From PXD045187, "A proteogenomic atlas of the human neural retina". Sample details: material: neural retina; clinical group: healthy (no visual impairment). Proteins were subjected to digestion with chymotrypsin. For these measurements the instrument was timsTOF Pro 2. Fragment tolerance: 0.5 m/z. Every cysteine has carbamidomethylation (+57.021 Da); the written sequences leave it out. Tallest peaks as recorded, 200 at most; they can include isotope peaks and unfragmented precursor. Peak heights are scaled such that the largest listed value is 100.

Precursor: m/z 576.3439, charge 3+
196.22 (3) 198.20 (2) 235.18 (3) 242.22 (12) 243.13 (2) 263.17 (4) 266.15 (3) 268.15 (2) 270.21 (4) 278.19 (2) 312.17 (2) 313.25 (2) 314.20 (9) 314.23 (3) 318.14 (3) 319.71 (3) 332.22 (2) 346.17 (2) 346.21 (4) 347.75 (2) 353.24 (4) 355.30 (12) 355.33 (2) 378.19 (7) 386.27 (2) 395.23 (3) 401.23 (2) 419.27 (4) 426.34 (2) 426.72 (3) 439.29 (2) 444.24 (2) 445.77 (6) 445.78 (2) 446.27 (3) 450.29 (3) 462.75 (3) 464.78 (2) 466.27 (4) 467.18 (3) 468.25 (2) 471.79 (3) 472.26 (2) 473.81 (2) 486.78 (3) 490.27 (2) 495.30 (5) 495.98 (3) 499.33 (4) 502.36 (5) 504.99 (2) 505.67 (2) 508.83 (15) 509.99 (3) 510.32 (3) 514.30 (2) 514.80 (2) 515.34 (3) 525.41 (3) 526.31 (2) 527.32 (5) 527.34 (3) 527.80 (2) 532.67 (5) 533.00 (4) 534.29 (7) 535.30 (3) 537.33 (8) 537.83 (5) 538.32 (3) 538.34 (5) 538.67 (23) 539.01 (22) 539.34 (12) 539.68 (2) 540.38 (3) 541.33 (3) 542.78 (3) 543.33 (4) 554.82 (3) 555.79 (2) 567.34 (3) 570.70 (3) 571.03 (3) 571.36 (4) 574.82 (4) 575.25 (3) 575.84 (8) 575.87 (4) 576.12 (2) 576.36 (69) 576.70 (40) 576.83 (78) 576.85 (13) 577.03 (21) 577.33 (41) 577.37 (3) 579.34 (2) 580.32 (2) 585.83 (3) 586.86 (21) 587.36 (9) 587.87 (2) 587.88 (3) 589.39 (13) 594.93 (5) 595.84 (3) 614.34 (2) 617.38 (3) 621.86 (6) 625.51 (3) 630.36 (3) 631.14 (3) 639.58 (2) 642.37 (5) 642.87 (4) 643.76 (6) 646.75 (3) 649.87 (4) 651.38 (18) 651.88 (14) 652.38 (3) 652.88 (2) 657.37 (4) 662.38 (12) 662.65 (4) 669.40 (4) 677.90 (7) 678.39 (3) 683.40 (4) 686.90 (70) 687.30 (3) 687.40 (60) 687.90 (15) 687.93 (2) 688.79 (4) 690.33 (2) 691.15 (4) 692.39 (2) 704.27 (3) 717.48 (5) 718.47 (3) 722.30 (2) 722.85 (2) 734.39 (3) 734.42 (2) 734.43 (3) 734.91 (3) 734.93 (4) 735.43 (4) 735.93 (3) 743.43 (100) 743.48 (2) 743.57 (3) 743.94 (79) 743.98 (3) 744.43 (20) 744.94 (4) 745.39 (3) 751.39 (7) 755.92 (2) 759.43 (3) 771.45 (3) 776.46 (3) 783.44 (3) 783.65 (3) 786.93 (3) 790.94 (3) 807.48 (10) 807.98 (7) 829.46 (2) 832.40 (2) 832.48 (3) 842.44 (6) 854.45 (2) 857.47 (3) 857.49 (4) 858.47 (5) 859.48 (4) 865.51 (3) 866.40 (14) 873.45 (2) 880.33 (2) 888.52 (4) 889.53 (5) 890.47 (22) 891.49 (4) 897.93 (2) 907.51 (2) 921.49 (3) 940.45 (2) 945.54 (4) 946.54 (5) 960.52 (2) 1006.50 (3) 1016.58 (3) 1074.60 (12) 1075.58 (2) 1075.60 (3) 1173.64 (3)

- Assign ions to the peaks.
  y15++ = 743.43, y14++ = 686.90, y16+++ = 538.67, y12++ = 586.86, y13++ = 651.38, y10++ = 508.83, y5 = 589.39, b2 = 242.22, b3 = 355.30, y16++ = 807.48, y11++ or b5-H2O = 537.33, y6 = 717.48, y4 = 502.36, y8 = 888.52, y3 = 346.21, y9 = 945.54, y10 = 1016.58, y6 13C = 718.47, b4 = 426.34

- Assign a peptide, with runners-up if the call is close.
  LKIAEVGAGGNKSRLTL
Match confidence: 99%

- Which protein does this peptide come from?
  Transcriptional activator protein Pur-alpha (PURA, Q00577), residues 86 to 102.

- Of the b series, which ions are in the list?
  b2, b3 and b4.

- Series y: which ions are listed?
  y3, y4, y5, y6, y8, y9, y10, y12, y13, y14, y15 and y16.

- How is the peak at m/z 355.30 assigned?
  It is b3 at m/z 355.30: the first 3 residues (LKI), charge 1+.